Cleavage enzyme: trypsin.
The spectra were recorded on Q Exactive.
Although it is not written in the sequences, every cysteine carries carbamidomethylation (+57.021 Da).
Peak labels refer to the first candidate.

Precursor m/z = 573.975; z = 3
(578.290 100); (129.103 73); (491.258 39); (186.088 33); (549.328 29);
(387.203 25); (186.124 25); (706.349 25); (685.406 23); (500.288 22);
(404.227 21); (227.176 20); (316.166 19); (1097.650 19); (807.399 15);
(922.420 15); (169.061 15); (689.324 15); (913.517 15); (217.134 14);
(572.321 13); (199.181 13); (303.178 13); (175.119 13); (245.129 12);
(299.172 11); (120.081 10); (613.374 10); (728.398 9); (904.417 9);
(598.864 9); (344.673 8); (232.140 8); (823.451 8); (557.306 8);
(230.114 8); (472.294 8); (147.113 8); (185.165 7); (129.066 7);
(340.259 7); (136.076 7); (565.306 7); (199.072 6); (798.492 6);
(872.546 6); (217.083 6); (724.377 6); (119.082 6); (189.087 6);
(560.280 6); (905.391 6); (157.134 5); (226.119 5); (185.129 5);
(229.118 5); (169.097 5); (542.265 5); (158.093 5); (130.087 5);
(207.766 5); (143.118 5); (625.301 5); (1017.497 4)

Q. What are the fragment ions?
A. y1 175.12, y2 232.14, y3 303.18, y4 404.23, y5 491.26, y6 578.29, y7 706.35, y8 807.40, y9 922.42, b2 186.12, b6 572.32, b7 685.41, b8 798.49, b9 913.52, y1-NH3 158.09, y4-NH3 387.20, y6-H2O 560.28, y7-NH3 689.32, y7-H2O(2+) 344.67, y9-H2O 904.42, y9-NH3 905.39, y10-H2O 1017.50, b2-NH3 169.10, internal-AG 129.07, internal-AL-CO 157.13, internal-AL 185.13, internal-ST 189.09, internal-DT-H2O 199.07, internal-LL-CO 199.18, internal-DT 217.08, internal-PF-CO 217.13, internal-LL 227.18, internal-LD 229.12, internal-TQ 230.11, internal-PF 245.13, internal-PFA 316.17, internal-PFAAL 500.29, internal-PFAALL 613.37, Imm-F 120.08

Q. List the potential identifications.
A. GKPFAALLDTQSSTAGR, 0.99

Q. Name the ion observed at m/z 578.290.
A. The peak at m/z 578.290 belongs to y6, i.e. the last 6 residues (SSTAGR), charge 1+.

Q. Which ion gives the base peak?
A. m/z 578.290 = y6; the last 6 residues (SSTAGR), charge 1+.

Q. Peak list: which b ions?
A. b2, b6, b7, b8 and b9.